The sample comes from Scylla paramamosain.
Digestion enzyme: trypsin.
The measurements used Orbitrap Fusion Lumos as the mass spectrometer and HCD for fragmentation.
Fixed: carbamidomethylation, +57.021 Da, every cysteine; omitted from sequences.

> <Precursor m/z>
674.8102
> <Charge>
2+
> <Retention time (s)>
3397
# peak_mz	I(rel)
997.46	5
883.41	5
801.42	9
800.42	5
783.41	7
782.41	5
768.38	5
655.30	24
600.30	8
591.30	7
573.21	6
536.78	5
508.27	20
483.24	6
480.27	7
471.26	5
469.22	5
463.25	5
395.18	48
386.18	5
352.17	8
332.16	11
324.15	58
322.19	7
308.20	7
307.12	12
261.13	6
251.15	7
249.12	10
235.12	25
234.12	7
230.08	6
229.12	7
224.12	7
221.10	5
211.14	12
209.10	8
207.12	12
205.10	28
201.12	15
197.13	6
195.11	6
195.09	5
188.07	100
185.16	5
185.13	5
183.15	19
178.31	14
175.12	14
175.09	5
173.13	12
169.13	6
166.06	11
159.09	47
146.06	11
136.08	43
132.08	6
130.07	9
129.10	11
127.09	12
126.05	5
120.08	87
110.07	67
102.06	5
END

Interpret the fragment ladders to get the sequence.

Charge 2+ and m/z 674.8102 put the neutral mass of the precursor at 1347.606 Da.

Reading the b ions from the N-terminus, with a proton (1.007) as the start:
b2 324.15: +323.14 = a gap that could be H + W
b3 395.18: +71.03 = A
b4 508.27: +113.09 = L/I
b5 655.30: +147.03 = M(+15.99)
b6 768.38: +113.08 = L/I
b7 883.41: +115.03 = D
b8 997.46: +114.05 = N
What remains between the final b ion and the whole peptide (MH+, less water)? 333.14 = a gap that could be F + W

Partial sequence: [gap 323.14]ALM[Oxidation]LDN[gap 333.14]. Any L could be I.

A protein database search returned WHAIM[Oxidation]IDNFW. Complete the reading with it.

- WH: calculated 323.138, observed 323.14
- FW: calculated 333.148, observed 333.14
Whole peptide: calculated 1347.607 Da, measured 1347.606.

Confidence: 99%
Peak labels: [(110.07, "immonium H"), (120.08, "immonium F"), (159.09, "immonium W"), (185.13, "internal-AI"), (201.12, "internal-ID-CO"), (205.10, "y_1"), (209.10, "internal-HA"), (229.12, "internal-ID"), (230.08, "internal-DN"), (261.13, "internal-IM[Oxidation]"), (322.19, "internal-HAI"), (324.15, "b_2"), (332.16, "internal-AIM[Oxidation]"), (352.17, "y_2"), (395.18, "b_3"), (469.22, "internal-HAIM[Oxidation]"), (480.27, "a_4"), (508.27, "b_4"), (591.30, "b_5-CH4SO"), (655.30, "b_5"), (768.38, "b_6"), (883.41, "b_7"), (997.46, "b_8")]